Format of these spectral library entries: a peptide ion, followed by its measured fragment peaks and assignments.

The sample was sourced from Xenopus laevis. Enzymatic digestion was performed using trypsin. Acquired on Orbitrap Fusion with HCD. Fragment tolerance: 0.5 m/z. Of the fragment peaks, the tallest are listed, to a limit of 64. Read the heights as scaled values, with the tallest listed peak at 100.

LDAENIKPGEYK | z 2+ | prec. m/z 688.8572
129.2 / 66 [y1-H2O+] | 130.1 / 44 | 136.1 / 49 [Imm-Y] | 147.1 / 46 [y1+] | 173.2 / 68
175.2 / 67 | 200.2 / 37 | 201.1 / 56 [a2+] | 218.2 / 51 | 228.4 / 27
229.1 / 40 [b2+] | 231.1 / 34 | 310.2 / 35 [y2+] | 344.1 / 26 | 346.2 / 58
357.2 / 27 | 388.2 / 23 | 395.0 / 27 | 412.2 / 33 | 438.2 / 61
459.2 / 100 | 466.3 / 91 | 467.3 / 41 | 472.1 / 51 | 516.4 / 46
543.2 / 84 [b5+] | 553.0 / 35 | 575.3 / 49 [y10++ or y5-H2O+] | 593.2 / 62 [y5+] | 594.3 / 60
660.3 / 74 | 670.5 / 61 | 671.4 / 89 | 679.5 / 84 [p-H2O++] | 701.9 / 16
721.2 / 62 [y6+] | 722.2 / 18 [y6+ isotope] | 743.4 / 17 | 753.1 / 18 | 775.4 / 15
801.7 / 13 | 834.2 / 22 | 854.6 / 17 | 860.1 / 36 | 861.2 / 16
887.6 / 16 | 903.7 / 21 | 908.4 / 16 | 948.6 / 21 [y8+] | 960.5 / 21
979.3 / 24 | 982.4 / 28 | 1043.1 / 14 | 1050.5 / 12 [b10-NH3+] | 1060.5 / 12 [y9-NH3+]
1062.9 / 12 | 1077.5 / 15 [y9+] | 1113.6 / 10 | 1148.7 / 18 [y10+] | 1149.7 / 19
1175.6 / 28 | 1176.7 / 26 | 1201.3 / 13 | 1264.5 / 15
Estimated probability: 0.99

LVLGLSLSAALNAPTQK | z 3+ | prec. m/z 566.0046
129.0 / 56 [y1-H2O+] | 136.2 / 39 | 147.1 / 50 [y1+] | 171.0 / 36 | 173.0 / 89
185.2 / 87 [a2+] | 201.1 / 57 | 213.1 / 68 [b2+] | 219.2 / 38 | 235.1 / 29
247.3 / 45 | 258.3 / 28 | 348.1 / 39 | 371.1 / 20 | 376.1 / 24 [y3+]
383.2 / 21 [b4+] | 386.2 / 25 [y7++] | 397.0 / 29 | 417.4 / 27 | 418.7 / 25 [b9-H2O++]
455.2 / 29 [y4-H2O+] | 460.1 / 26 | 473.2 / 100 [y4+] | 489.2 / 25 | 530.4 / 26
531.5 / 31 | 539.8 / 28 | 578.1 / 31 | 624.2 / 70 | 658.3 / 92 [y6+]
659.3 / 25 [y6+ isotope] | 660.2 / 43 | 673.9 / 44 | 676.3 / 28 | 713.5 / 29
723.8 / 22 | 747.9 / 32 | 771.3 / 38 [y7+] | 789.3 / 31 | 790.4 / 25
809.3 / 22 | 825.0 / 16 | 827.1 / 31 | 842.4 / 48 [y8+] | 866.4 / 68
872.5 / 21 | 913.2 / 18 | 917.4 / 15 | 932.8 / 16 | 971.4 / 16
972.4 / 15 | 983.4 / 13 | 1000.5 / 32 [y10+] | 1001.5 / 22 [y10+ isotope] | 1002.4 / 7
1019.6 / 17 | 1058.4 / 9 | 1100.9 / 14 | 1113.4 / 10 | 1114.4 / 7
1115.7 / 8 | 1120.4 / 7 | 1136.6 / 7 | 1321.6 / 7
Estimated probability: 0.99

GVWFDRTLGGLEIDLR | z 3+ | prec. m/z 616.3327
129.1 / 76 [a2+] | 136.0 / 25 | 143.2 / 27 | 157.0 / 41 [b2+] | 159.0 / 97 [Imm-W]
187.1 / 25 | 215.1 / 17 | 228.1 / 18 | 240.1 / 15 | 277.9 / 15
288.2 / 100 [y2+] | 289.2 / 16 | 343.0 / 14 [b3+] | 361.2 / 13 | 383.8 / 13
386.1 / 18 [y3-NH3+] | 388.0 / 16 | 398.9 / 12 | 403.3 / 14 [y3+] | 417.1 / 12
473.8 / 13 | 474.9 / 14 | 478.4 / 16 | 498.3 / 13 [y4-H2O+] | 514.0 / 26
516.2 / 25 [y4+] | 517.2 / 17 | 558.7 / 23 | 585.5 / 17 | 588.4 / 16
626.8 / 25 | 645.4 / 17 [y5+] | 679.4 / 32 [y12++] | 687.3 / 16 | 718.6 / 30
747.3 / 17 | 752.7 / 77 [y13++] | 753.5 / 47 | 774.1 / 18 | 780.4 / 17 [b14++]
830.9 / 18 | 837.5 / 16 | 846.0 / 97 [y14++] | 846.8 / 29 | 872.3 / 25 [y8+]
873.3 / 18 | 916.4 / 18 | 918.4 / 9 | 933.4 / 11 | 937.6 / 8
955.3 / 15 | 992.5 / 18 | 1002.4 / 10 | 1037.4 / 9 | 1062.2 / 13
1080.9 / 9 | 1089.5 / 13 [b10+] | 1094.3 / 11 | 1134.6 / 7 | 1217.4 / 6
1218.6 / 17 | 1320.6 / 7 | 1345.4 / 6 | 1403.6 / 29
Estimated probability: 0.99

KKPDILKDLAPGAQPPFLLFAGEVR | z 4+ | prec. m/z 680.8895
129.0 / 53 [b2++] | 136.1 / 23 | 173.1 / 16 | 175.1 / 17 [y1+] | 185.1 / 17
199.1 / 18 | 215.1 / 17 | 227.1 / 14 | 240.1 / 15 [b2-NH3+] | 257.2 / 15 [b2+]
258.1 / 15 | 274.2 / 19 [y2+] | 341.0 / 15 | 342.2 / 26 | 354.1 / 20 [b3+]
358.1 / 13 | 367.2 / 15 | 399.0 / 12 | 402.2 / 15 | 412.2 / 12 [b7++]
455.2 / 14 | 456.1 / 12 | 460.2 / 32 [y4+] | 461.4 / 20 | 531.3 / 31 [y5+]
532.3 / 20 | 562.3 / 16 | 573.3 / 14 | 575.0 / 17 | 583.5 / 14
623.5 / 100 [y11++] | 624.4 / 34 | 674.4 / 32 [b13++] | 678.3 / 71 [y6+] | 703.7 / 37
738.5 / 55 [b14++] | 739.4 / 36 | 760.4 / 25 | 791.3 / 40 [y7+] | 792.3 / 25 [y7+ isotope]
808.6 / 16 | 815.5 / 20 | 847.3 / 17 | 848.3 / 19 | 887.7 / 16
895.3 / 15 | 904.5 / 17 [y8+] | 909.1 / 25 [b17++] | 909.9 / 15 | 957.1 / 19
965.6 / 21 [b18++] | 966.8 / 14 | 1000.7 / 10 | 1013.5 / 22 | 1022.6 / 20
1051.5 / 11 [y9+] | 1052.6 / 12 | 1055.0 / 27 | 1122.7 / 12 | 1148.5 / 29 [y10+]
1149.5 / 18 [y10+ isotope] | 1150.6 / 10 | 1245.7 / 13 [y11+] | 1246.7 / 17
Estimated probability: 0.90

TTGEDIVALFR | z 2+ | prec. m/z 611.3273
129.1 / 38 | 130.1 / 42 | 157.0 / 28 [y1-H2O+] | 175.0 / 74 [y1+ or a2+] | 185.1 / 25
187.1 / 18 | 201.1 / 13 | 203.1 / 34 [b2+] | 239.0 / 15 | 286.1 / 16
298.9 / 13 | 299.9 / 13 | 304.2 / 15 [y2-H2O+] | 322.3 / 12 | 347.1 / 14
355.0 / 43 | 356.0 / 67 | 357.0 / 32 | 419.2 / 10 | 435.1 / 17 [y3+]
468.1 / 11 | 485.2 / 26 | 486.2 / 18 | 489.7 / 16 | 506.2 / 37 [y4+]
507.2 / 18 | 551.3 / 9 | 567.3 / 18 | 568.3 / 15 | 588.8 / 11
605.3 / 63 [y5+] | 606.4 / 24 [y5+ isotope] | 666.1 / 15 | 689.3 / 27 | 690.3 / 13
718.3 / 30 [y6+] | 719.4 / 16 [y6+ isotope] | 730.1 / 25 | 730.9 / 15 | 776.3 / 36
777.3 / 33 | 824.5 / 10 | 833.3 / 45 [y7+] | 834.5 / 25 [y7+ isotope] | 847.3 / 29
848.3 / 11 | 895.2 / 7 | 907.3 / 8 | 918.3 / 12 | 919.2 / 9
962.4 / 11 [y8+] | 963.5 / 12 | 964.5 / 7 | 1002.3 / 6 [y9-NH3+] | 1019.4 / 100 [y9+]
1020.4 / 80 [y9+ isotope] | 1021.4 / 11 | 1022.5 / 18 | 1093.8 / 5 | 1108.6 / 14
1109.5 / 9 | 1120.5 / 6 [y10+] | 1121.5 / 4 [y10+ isotope] | 1137.5 / 4
Estimated probability: 0.99

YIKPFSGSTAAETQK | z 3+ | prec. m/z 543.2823
129.0 / 88 [y1-H2O+] | 130.0 / 22 | 136.0 / 100 [Imm-Y] | 147.1 / 19 [y1+] | 157.0 / 16
175.1 / 21 | 217.1 / 22 | 240.0 / 15 | 245.1 / 14 | 249.0 / 67 [a2+]
250.1 / 23 | 275.2 / 14 [y2+] | 301.2 / 20 | 311.1 / 15 | 355.2 / 14
376.1 / 21 [y3+] | 388.5 / 20 | 389.2 / 13 | 411.7 / 12 | 460.1 / 14
481.5 / 14 | 487.2 / 13 [y4-H2O+] | 493.2 / 14 | 495.0 / 13 | 505.3 / 27 [y4+]
521.4 / 24 | 534.9 / 23 | 576.2 / 69 [y5+] | 647.2 / 50 [y6+] | 648.2 / 21 [y6+ isotope]
658.3 / 24 | 667.6 / 16 | 676.3 / 19 [y13++] | 679.3 / 12 | 714.8 / 10
748.2 / 14 [y7+] | 749.2 / 12 | 750.4 / 15 | 776.4 / 16 [b7-NH3+] | 794.3 / 11
808.0 / 6 | 862.4 / 6 [b8-H2O+] | 868.3 / 5 | 892.5 / 5 [y9+] | 893.3 / 6
899.3 / 7 | 912.3 / 7 | 921.3 / 7 | 963.4 / 7 [b9-H2O+] | 980.3 / 8
981.3 / 5 | 985.4 / 13 | 1009.4 / 2 | 1035.6 / 2 | 1047.4 / 3
1082.6 / 3 | 1090.4 / 5 | 1091.4 / 5 | 1126.3 / 4 [y11+] | 1169.4 / 3
1187.5 / 3 | 1223.5 / 3 [y12+] | 1224.6 / 6 | 1225.3 / 2
Estimated probability: 0.99